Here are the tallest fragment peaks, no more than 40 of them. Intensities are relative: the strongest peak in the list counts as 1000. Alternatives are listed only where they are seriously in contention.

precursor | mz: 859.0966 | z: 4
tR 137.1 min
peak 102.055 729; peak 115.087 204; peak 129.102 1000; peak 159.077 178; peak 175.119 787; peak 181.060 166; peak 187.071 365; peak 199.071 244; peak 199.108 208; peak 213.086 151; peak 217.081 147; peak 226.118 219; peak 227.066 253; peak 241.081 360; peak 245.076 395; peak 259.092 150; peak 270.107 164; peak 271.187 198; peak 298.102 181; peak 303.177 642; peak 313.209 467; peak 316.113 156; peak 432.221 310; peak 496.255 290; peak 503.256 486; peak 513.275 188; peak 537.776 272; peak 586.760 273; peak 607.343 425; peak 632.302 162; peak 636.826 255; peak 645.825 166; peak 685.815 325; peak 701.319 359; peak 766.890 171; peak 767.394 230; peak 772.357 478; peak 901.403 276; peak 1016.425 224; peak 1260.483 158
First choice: RRPGAS(ph)PTGETPTIEEGEEDEDEAS(ph)EAEGAR picked at isotope +1
Confidence: high, 90%
Formula: C130H208N40O65P2 | Share of listed intensity explained: 77% | Backbone bonds with an ion: 6 of 30 | Protein's organism: Homo sapiens | Neutral mass: 3432.357 Da (M+1 peak)
Annotation: 102.055 = immonium E | 159.077 = internal-TG | 175.119 = y1 | 187.071 = internal-GE | 199.108 = internal-PT | 217.081 = internal-ED-CO | 226.118 = internal-PGA | 227.066 = internal-ED-H2O | 241.081 = internal-EE-H2O | 245.076 = internal-ED | 259.092 = internal-EE | 298.102 = internal-EEG-H2O | 303.177 = y3 | 313.209 = b2 | 316.113 = internal-EEG | 432.221 = y4 | 496.255 = b10-H3PO4^2 | 503.256 = y5 | 586.760 = b11-H2O^2 | 607.343 = b6-H3PO4 | 632.302 = y6 | 645.825 = b13-H3PO4^2 | 685.815 = b13-H2O^2 | 701.319 = y7-H3PO4 | 766.890 = b15-H3PO4^2 | 767.394 = b15-H3PO4^2 M+1 | 772.357 = y8-H3PO4 | 901.403 = y9-H3PO4 | 1016.425 = y10-H3PO4 | 1260.483 = y12-H3PO4

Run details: The sample comes from Homo sapiens. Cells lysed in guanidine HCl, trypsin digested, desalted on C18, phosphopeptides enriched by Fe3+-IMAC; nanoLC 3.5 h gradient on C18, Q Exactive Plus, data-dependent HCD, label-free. Sample details: health: multiple myeloma; strain: MM.1S; extract: phosphopeptide enrichment (Fe3+-IMAC). The proteins were cleaved with trypsin. Fragmentation: HCD; instrument: Q Exactive Plus.